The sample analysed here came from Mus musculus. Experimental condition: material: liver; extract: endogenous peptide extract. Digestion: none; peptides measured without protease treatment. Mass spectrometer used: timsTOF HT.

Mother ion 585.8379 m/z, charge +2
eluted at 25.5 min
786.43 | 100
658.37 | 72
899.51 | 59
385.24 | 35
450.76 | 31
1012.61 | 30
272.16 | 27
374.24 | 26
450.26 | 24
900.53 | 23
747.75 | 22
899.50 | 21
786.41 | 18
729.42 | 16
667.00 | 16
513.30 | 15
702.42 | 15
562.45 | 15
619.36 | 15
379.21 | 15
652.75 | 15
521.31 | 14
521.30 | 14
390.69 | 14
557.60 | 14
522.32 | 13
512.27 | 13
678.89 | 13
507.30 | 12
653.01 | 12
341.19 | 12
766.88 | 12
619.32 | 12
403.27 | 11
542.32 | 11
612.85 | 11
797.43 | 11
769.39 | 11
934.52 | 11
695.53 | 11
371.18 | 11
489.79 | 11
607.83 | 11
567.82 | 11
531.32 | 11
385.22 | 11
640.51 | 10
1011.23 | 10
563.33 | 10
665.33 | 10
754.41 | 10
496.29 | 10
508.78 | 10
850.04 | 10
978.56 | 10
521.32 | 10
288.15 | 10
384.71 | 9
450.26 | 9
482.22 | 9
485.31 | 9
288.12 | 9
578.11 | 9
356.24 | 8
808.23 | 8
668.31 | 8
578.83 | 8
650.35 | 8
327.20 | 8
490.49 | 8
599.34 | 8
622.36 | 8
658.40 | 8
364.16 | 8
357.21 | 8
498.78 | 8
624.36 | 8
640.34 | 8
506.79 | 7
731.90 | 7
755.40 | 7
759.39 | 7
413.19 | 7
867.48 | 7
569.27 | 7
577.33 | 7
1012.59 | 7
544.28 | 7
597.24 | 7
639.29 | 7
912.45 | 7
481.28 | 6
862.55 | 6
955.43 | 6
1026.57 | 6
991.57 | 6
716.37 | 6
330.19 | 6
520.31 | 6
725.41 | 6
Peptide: SAILQHFNLK
Reliability: secure, 99%
Modifications: none
Calculated monoisotopic mass: 1169.6557 Da
Error: +4.7 ppm
Matched intensity: 34%
Observed mass: 1169.661 Da
Residues the ladder does not order: N8-K10
Ion assignments: 786.43: y6, 658.37: y5, 899.51: y7, 385.24: b4, 272.16: b3, 374.24: y3, 513.30: b5, 379.21: int. LQH, 521.31: y4, 542.32: y9^2, 797.43: b7, 769.39: y6-NH3, 450.26: y7^2, 485.31: a5, 650.35: b6, 622.36: a6, 357.21: y3-NH3, 413.19: int. QHF, 1012.59: y8